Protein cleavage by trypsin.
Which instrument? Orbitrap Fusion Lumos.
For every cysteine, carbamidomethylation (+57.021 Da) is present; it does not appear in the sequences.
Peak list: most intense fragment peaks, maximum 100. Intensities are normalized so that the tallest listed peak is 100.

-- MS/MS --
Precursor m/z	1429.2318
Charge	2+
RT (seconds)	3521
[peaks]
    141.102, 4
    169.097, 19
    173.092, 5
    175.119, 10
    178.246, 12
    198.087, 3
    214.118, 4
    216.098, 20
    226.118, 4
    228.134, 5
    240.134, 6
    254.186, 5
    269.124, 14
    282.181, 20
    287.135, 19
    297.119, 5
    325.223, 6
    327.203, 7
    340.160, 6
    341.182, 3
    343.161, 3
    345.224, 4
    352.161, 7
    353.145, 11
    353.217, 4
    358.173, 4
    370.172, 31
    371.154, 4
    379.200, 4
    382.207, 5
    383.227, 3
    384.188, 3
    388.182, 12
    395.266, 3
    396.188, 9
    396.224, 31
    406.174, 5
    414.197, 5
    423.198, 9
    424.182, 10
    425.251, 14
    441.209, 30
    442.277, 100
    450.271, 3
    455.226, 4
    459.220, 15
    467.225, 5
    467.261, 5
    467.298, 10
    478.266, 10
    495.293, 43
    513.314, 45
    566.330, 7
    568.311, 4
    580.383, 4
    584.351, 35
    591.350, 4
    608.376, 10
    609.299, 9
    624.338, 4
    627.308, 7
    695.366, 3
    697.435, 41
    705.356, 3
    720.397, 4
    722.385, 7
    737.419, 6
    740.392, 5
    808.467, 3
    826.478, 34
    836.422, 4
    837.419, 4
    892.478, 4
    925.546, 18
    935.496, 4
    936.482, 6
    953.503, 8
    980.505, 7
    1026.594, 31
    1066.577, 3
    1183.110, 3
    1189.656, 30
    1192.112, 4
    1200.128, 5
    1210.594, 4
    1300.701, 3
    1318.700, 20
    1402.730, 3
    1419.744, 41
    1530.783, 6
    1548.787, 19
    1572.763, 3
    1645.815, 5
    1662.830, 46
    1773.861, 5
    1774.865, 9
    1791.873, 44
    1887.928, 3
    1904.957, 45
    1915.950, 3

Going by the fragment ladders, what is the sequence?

The precursor has m/z 1429.2318 and charge 2+, which gives a neutral mass of 2856.449 Da.

For the y series, read from the C-terminus and start from water plus a proton (19.018):
y1 175.119: +156.101 = R
y3 345.224: +170.105 = a gap (could be A + V, or G + L/I, in either order)
y4 442.277: +97.053 = P
y5 513.314: +71.037 = A
y6 584.351: +71.037 = A
y7 697.435: +113.084 = L/I
y8 826.478: +129.043 = E
y9 925.546: +99.068 = V
y10 1026.594: +101.048 = T
y11 1189.656: +163.062 = Y
y12 1318.700: +129.044 = E
y13 1419.744: +101.044 = T
y14 1548.787: +129.043 = E
y15 1662.830: +114.043 = N
y16 1791.873: +129.043 = E
y17 1904.957: +113.084 = L/I
Spacing between the final y ion and MH+: 952.50 = an unread stretch

b series read N-terminus first; origin at a proton (1.007):
b2 216.098: +215.091 = a gap (could be N + T, or Q + S, in either order)
b3 287.135: +71.037 = A
b4 388.182: +101.047 = T
b5 459.220: +71.038 = A
b7 627.308: +168.088 = a gap (could be A + P, in either order)
b8 740.392: +113.084 = L/I
b10 953.503: +213.111 = a gap (could be G + R, or N + V, in either order)

Together the steps give <gap 215.091>ATA<gap 168.088>L<gap 213.111>LENETEYTVELAAP<gap 170.105>R, with each open stretch written as its mass. Leu and Ile weigh the same, so both are written L.

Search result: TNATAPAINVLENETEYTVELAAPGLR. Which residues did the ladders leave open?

215.091 Da is TN, whose residues add up to 215.091.
168.088 Da is PA, whose residues add up to 168.090.
213.111 Da is NV, whose residues add up to 213.111.
170.105 Da is GL, whose residues add up to 170.106.
Peptide mass: 2856.451 Da (calculated).

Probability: 99%
Peaks accounted for: 141.102 int(AP-CO), 169.097 int(AP), 173.092 int(AT), 175.119 y1, 198.087 b2-H2O, 214.118 int(NV), 216.098 b2, 226.118 int(APG), 228.134 int(IN), 240.134 int(APA), 269.124 b3-H2O, 282.181 int(PAI), 287.135 b3, 327.203 int(INV), 341.182 int(ATAP), 345.224 y3, 353.217 int(APAI), 358.173 int(NATA), 370.172 b4-H2O, 371.154 b4-NH3, 388.182 b4, 396.224 int(PAIN), 425.251 y4-NH3, 441.209 b5-H2O, 442.277 y4, 459.220 b5, 495.293 int(PAINV), 513.314 y5, 584.351 y6, 608.376 int(PAINVL), 609.299 b7-H2O, 627.308 b7, 697.435 y7, 722.385 b8-H2O, 740.392 b8, 808.467 y8-H2O, 826.478 y8, 836.422 b9-H2O, 925.546 y9, 935.496 b10-H2O, 936.482 b10-NH3, 953.503 b10, 1026.594 y10, 1189.656 y11, 1200.128 y22(2+), 1318.700 y12, 1402.730 y13-NH3, 1419.744 y13, 1530.783 y14-H2O, 1548.787 y14, 1645.815 y15-NH3, 1662.830 y15, 1773.861 y16-H2O, 1774.865 y16-H2O iso1, 1791.873 y16, 1887.928 y17-NH3, 1904.957 y17